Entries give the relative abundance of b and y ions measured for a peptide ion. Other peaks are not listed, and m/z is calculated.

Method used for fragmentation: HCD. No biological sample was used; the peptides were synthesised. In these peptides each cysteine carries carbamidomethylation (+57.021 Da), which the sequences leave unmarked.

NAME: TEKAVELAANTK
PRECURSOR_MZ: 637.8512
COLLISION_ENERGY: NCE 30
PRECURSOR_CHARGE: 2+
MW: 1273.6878
#Mass	Rel. Int.	Annotation
147.113	13	y1
231.098	21	b2
248.160	9	y2
359.193	14	b3
362.203	15	y3
421.735	3	b8++
430.230	42	b4
433.241	21	y4
504.278	20	y5
522.806	100	y10++
529.298	21	b5
587.327	10	y11++
617.362	20	y6
658.341	7	b6
746.404	54	y7
771.425	7	b7
842.462	6	b8
845.473	59	y8
913.499	7	b9
916.510	78	y9
1027.542	4	b10
1044.605	24	y10
$$$$

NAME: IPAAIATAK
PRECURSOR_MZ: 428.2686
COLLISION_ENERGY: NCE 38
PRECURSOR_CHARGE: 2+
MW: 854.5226
#Mass	Rel. Int.	Annotation
147.113	55	y1
211.144	19	b2
218.150	37	y2
282.181	7	b3
319.198	55	y3
353.218	30	b4
371.727	30	y8++
390.235	55	y4
503.319	24	y5
574.356	74	y6
645.393	100	y7
742.446	18	y8
$$$$

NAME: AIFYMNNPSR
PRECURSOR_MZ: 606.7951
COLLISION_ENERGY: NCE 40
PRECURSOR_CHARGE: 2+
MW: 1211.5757
#Mass	Rel. Int.	Annotation
175.119	37	y1
185.128	58	b2
262.151	4	y2
332.197	15	b3
359.204	43	y3
473.247	21	y4
587.290	49	y5
718.330	100	y6
881.393	71	y7
1028.462	54	y8
$$$$

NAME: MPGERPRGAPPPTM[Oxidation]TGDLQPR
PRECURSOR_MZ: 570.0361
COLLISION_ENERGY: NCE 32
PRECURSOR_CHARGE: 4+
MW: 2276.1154
#Mass	Rel. Int.	Annotation
175.119	9	y1
272.172	33	y2
318.164	13	b9+++
350.515	84	b10+++
382.866	5	b11+++
393.709	2	y7++
400.230	18	y3
412.713	3	b7++
448.900	4	b13+++
467.227	5	y8++
476.743	100	b9++
497.911	3	b14+++
513.314	49	y4
525.269	38	b10++
569.626	4	y16+++
573.795	13	b11++
622.322	4	b12++
628.341	33	y5
663.330	3	y12++
668.318	5	b6
672.846	53	b13++
685.363	72	y6
716.032	4	y20+++
746.363	19	b14++
786.410	74	y7
882.911	7	b17++
933.446	15	y8
939.453	2	b18++
952.478	6	b9
1034.494	6	y9
$$$$

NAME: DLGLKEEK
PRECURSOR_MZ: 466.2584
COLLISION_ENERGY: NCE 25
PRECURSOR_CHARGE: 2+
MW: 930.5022
#Mass	Rel. Int.	Annotation
147.113	17	y1
229.118	33	b2
276.155	33	y2
286.140	17	b3
352.203	42	y6++
408.745	83	y7++
533.293	17	y4
656.361	33	b6
703.398	100	y6
785.404	17	b7
$$$$